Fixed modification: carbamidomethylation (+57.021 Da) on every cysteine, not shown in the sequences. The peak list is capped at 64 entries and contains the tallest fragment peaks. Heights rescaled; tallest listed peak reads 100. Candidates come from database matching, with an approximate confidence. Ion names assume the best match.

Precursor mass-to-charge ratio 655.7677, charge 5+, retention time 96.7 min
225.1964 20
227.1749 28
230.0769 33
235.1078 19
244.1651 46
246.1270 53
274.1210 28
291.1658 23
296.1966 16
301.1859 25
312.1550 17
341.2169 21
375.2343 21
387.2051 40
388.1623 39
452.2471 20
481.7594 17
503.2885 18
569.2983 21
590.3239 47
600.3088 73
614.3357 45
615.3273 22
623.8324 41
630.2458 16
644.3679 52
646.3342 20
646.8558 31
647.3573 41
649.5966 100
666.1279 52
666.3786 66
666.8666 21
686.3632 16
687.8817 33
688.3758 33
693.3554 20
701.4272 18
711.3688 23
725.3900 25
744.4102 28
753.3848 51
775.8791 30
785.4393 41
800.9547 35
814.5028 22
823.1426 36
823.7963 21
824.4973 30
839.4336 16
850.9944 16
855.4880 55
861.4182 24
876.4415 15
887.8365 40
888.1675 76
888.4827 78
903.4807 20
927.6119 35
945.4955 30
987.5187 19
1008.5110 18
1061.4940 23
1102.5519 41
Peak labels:
y3 291.1658
y8 824.4973
y12^2 644.3679
y13^2 687.8817
y14^2 744.4102
y15^2 800.9547
y21^3 785.4393
y22^3 823.1426
y23^3 855.4880
y24^3 887.8365
b2 227.1749
b3 387.2051
b5 614.3357
internal-QVL 341.2169
internal-LFEI 503.2885
y24^3 iso1 888.1675
Proposed peptide: LLCINPPLFEIHQVLLSPTQHHVALIGSK, probability 90%
Elemental formula: C151H244N40O39S | Calculated mass: 3273.8060 Da | Cleavages seen: 12 of 28 | Observed mass: 3273.802 Da

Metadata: Organism(s): Mus musculus. Protein digestion was performed with trypsin. For these spectra the fragmentation method was HCD.